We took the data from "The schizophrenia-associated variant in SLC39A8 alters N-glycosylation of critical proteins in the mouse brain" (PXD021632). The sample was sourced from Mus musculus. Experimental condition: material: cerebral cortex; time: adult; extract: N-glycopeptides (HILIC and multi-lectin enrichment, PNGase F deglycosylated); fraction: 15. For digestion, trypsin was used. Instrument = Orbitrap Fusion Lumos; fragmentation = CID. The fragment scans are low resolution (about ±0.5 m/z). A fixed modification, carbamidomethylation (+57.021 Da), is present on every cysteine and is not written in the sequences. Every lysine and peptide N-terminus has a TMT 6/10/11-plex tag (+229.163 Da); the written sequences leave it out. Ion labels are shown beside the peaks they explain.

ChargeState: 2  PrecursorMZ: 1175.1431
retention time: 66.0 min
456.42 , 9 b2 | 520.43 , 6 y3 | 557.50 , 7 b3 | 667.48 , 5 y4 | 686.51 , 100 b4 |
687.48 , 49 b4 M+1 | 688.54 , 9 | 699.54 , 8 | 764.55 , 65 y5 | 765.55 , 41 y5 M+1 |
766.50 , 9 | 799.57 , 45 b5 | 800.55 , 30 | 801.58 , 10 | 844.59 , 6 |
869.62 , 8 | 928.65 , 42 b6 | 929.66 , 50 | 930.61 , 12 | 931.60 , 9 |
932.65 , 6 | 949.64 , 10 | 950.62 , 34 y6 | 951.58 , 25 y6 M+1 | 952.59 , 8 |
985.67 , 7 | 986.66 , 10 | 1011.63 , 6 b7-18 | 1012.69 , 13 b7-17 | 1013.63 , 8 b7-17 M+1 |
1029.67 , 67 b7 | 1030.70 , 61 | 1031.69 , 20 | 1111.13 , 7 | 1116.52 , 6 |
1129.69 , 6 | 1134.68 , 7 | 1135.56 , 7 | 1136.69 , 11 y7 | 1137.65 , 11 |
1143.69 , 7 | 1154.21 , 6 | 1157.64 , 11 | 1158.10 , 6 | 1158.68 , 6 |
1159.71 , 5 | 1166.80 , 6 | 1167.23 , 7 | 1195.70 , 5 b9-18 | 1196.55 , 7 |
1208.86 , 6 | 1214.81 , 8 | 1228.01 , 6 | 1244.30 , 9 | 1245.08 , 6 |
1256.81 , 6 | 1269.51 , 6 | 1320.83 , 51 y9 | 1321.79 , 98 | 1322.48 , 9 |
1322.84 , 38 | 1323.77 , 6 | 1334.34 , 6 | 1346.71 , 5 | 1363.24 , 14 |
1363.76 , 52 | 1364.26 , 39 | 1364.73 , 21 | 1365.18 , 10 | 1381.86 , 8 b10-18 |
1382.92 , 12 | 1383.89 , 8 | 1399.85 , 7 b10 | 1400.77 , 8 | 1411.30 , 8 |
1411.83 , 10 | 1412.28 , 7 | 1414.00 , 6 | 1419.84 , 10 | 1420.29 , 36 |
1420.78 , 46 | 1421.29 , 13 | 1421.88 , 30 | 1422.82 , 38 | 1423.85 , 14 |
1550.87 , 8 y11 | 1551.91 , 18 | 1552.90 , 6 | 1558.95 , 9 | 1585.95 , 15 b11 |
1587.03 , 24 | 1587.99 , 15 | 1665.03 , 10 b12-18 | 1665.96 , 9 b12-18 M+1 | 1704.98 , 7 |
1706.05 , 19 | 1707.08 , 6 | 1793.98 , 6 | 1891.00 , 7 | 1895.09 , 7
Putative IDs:
  LLTELETPSWWPFGSK | very strong, 99%
Molecular formula: C107[13C]8H171N21[15N]2O29; Calculated monoisotopic mass: 2348.2822 Da; Explained intensity: 37%; Bonds covered: 11 of 15; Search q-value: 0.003; Species: Mus musculus; Precursor neutral mass: 2348.272 Da